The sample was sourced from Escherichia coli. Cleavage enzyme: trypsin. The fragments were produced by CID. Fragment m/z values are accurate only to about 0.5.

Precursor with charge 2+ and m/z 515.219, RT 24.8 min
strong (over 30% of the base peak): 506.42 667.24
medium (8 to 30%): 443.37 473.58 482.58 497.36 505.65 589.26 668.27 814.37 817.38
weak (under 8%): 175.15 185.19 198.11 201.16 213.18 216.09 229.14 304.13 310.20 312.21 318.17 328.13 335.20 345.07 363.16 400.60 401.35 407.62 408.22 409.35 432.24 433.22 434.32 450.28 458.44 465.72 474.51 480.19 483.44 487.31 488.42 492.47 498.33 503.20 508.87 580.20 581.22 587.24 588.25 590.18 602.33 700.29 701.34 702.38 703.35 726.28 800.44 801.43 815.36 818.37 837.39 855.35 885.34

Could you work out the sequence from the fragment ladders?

The precursor appears at m/z 515.219 with charge 2+; its neutral mass is 1028.423 Da.

Start at 19.018 (water plus a proton) and follow the y series from the C-terminus:
y1 175.15: +156.13 = R
y2 304.13: +128.98 = E
y3 433.22: +129.09 = E
y4 580.20: +146.98 = tentatively F, or M(+15.99)
y5 667.24: +87.04 = S
y6 814.37: +147.13 = F
y7 885.34: +70.97 = A
From the last y ion up to MH+: 144.09 = a gap (could be G + S, in either order)

Start at 1.007 (a proton) and follow the b series from the N-terminus:
b? 216.09: +215.08 = a gap (could be K/Q + S, or N + T, in either order)
b? 363.16: +147.07 = F
b? 450.28: +87.12 = S
b? 726.28: +276.00 = a gap (could be E + F, or E + M(+15.99), or L/I + Y, in either order)
b? 855.35: +129.07 = E
Taking water and the last b ion from MH+ leaves 156.07 = R

These steps get as far as <gap 144.09>AFS<gap 146.98>EER, leaving the gaps open.

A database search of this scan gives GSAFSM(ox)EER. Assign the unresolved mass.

The gap of 144.09 is GS, calculated 144.053.
The gap of 146.98 is M(ox), calculated 147.035.
Its calculated mass is 1028.423 Da, and the precursor gives 1028.423.

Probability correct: 99%
Fragment matches: 175.15 is y1; 198.11 is b3-18; 216.09 is b3; 304.13 is y2; 335.20 is a4; 345.07 is b4-18; 363.16 is b4; 432.24 is b5-18; 433.22 is y3; 443.37 is y7^2; 450.28 is b5; 506.42 is precursor-18^2; 580.20 is y4; 581.22 is y4+i; 667.24 is y5; 668.27 is y5+i; 726.28 is b7; 814.37 is y6; 815.36 is y6+i; 837.39 is b8-18; 855.35 is b8; 885.34 is y7